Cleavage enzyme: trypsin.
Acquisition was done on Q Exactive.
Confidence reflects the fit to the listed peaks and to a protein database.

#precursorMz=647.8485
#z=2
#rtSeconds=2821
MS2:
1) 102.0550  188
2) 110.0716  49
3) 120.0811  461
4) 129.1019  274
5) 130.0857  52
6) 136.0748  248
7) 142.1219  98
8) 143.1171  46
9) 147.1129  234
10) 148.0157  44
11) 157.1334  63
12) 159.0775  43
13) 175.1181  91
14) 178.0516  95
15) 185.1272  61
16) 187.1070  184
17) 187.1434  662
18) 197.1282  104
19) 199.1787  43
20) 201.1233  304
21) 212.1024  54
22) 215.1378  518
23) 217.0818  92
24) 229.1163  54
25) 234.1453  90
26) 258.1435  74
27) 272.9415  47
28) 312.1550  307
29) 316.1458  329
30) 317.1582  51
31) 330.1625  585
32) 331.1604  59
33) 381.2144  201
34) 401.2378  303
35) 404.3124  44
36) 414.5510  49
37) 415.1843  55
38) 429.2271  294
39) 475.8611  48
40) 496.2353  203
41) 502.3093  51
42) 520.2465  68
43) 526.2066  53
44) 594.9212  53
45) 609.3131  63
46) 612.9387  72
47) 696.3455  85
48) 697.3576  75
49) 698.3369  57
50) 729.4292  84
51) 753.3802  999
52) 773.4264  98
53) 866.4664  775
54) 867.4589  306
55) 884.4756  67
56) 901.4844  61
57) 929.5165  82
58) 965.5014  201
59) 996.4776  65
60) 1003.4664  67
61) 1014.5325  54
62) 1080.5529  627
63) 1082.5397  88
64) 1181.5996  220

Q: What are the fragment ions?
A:
147.1129,y(1) +K
234.1453,y(2) +S
381.2144,y(3) +F
496.2353,y(4) +D
609.3131,y(5) +I
696.3455,y(6) +S
753.3802,y(7) +G
866.4664,y(8) +L
1080.5529,y(10) +DV
1181.5996,y(11) +T
215.1378,b(2) +IT
330.1625,b(3) +D
429.2271,b(4) +V
129.1019,y(1)-H2O
130.0857,y(1)-NH3
197.1282,b(2)-H2O
312.1550,b(3)-H2O
187.1434,a(2)
401.2378,a(4)
201.1233,internal-SI
217.0818,internal-TD
229.1163,internal-ID
258.1435,internal-LGS
120.0811,imm F

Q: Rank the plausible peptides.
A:
- ITDVLGSIDFSK: 0.99

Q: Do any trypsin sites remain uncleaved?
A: Missed cleavages: none.

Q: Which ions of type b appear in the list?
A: b2, b3 and b4.

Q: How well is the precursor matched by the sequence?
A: Taking 647.8481 as the calculated m/z, the error equals +0.6 ppm.